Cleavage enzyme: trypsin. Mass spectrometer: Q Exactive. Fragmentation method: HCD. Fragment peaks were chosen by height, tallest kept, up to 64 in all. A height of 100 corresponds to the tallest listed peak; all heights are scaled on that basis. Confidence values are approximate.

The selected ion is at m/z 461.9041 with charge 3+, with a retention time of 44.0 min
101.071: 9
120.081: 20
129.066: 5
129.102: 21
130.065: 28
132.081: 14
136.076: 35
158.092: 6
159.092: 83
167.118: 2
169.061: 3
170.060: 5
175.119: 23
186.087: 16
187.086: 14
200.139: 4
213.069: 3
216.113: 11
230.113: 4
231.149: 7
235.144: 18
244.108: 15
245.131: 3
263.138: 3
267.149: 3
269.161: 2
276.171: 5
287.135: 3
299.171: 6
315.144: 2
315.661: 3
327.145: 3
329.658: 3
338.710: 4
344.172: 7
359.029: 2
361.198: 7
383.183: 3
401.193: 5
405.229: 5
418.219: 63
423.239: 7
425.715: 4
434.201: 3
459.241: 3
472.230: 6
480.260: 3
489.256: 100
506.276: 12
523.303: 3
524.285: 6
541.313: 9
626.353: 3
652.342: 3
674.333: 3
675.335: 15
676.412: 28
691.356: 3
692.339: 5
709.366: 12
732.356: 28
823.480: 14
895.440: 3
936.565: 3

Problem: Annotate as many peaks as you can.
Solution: 175.12 [y1 +R], 361.20 [y2 +W], 418.22 [y3 +G], 489.26 [y4 +A], 245.13 [y4^2], 675.34 [y5 +W], 732.36 [y6 +G], 276.17 [b2 +KF], 423.24 [b3 +F], 524.29 [b4 +T], 652.34 [b5 +Q], 709.37 [b6 +G], 895.44 [b7 +W], 158.09 [y1-NH3], 344.17 [y2-NH3], 401.19 [y3-NH3], 472.23 [y4-NH3], 329.66 [y5-NH3^2], 405.23 [b3-H2O], 506.28 [b4-H2O], 691.36 [b6-H2O], 692.34 [b6-NH3], 129.07 [internal AG], 186.09 [internal QG], 216.11 [internal GW-CO], 230.11 [internal TQ], 244.11 [internal GW], 287.14 [internal TQG], 315.14 [internal GWA], 434.20 [internal FTQG], 101.07 [Q immonium], 120.08 [F immonium], 159.09 [W immonium]

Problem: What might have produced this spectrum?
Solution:
1) KFFTQGWAGWR, 0.99

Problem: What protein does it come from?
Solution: A-kinase anchor protein 12 (AKAP12, Q02952), residues 298 to 308.

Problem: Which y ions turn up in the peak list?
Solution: y1, y2, y3, y4, y5 and y6.

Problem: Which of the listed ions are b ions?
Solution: b2, b3, b4, b5, b6 and b7.